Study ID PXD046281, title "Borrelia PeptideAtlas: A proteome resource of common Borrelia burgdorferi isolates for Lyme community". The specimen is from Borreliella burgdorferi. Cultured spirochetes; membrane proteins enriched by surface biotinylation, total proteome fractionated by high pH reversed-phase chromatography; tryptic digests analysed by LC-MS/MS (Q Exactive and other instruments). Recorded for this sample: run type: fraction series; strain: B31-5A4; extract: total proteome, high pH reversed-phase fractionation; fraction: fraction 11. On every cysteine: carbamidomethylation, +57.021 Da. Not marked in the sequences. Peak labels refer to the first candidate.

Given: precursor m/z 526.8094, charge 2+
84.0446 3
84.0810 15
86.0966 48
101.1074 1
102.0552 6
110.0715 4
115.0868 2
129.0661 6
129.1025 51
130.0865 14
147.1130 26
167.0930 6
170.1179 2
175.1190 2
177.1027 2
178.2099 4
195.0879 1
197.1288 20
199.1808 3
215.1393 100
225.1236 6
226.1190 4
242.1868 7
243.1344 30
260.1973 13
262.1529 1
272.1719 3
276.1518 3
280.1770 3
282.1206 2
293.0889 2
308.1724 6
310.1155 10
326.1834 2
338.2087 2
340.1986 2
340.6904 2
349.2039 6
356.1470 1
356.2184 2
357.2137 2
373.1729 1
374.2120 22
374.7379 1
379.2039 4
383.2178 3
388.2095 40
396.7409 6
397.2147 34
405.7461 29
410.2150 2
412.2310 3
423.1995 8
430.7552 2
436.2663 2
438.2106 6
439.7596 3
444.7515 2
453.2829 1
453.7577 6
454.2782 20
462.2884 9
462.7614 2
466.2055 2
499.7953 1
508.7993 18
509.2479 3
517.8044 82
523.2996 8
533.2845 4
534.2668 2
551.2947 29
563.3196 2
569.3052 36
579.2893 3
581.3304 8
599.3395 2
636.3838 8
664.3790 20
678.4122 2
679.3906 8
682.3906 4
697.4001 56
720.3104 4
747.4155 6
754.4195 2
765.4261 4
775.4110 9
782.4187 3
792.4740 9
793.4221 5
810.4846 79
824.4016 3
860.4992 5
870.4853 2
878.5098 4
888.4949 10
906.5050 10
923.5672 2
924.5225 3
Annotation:
m/z 147.1130: y1
m/z 697.4001: y5
m/z 349.2039: y5 2+
m/z 810.4846: y6
m/z 405.7461: y6 2+
m/z 923.5672: y7
m/z 462.2884: y7 2+
m/z 243.1344: b2
m/z 356.2184: b3
m/z 906.5050: b7
m/z 453.7577: b7 2+
m/z 129.1025: y1-H2O
m/z 130.0865: y1-NH3
m/z 438.2106: y3-H2O
m/z 679.3906: y5-H2O
m/z 340.1986: y5-H2O 2+
m/z 340.6904: y5-NH3 2+
m/z 792.4740: y6-H2O
m/z 396.7409: y6-H2O 2+
m/z 453.2829: y7-H2O 2+
m/z 225.1236: b2-H2O
m/z 338.2087: b3-H2O
m/z 888.4949: b7-H2O
m/z 444.7515: b7-H2O 2+
m/z 102.0552: a1
m/z 215.1393: a2
m/z 878.5098: a7
m/z 517.8044: prec-H2O 2+
m/z 242.1868: LK internal
m/z 282.1206: KT(ph)-CO internal
m/z 310.1155: KT(ph) internal
m/z 423.1995: LKT(ph) internal
m/z 551.2947: LKT(ph)K internal
m/z 84.0446: imm(E-H2O)
m/z 84.0810: imm(K-NH3)
m/z 86.0966: imm(L/I)
m/z 101.1074: imm(K)
Possible identities: {"ELILKT(ph)KK": "95%"}
Chemical formula: C45H86N11O15P
Theoretical neutral mass: 1051.6042 Da
Precursor error: -0.0 ppm
Intensity explained: 63%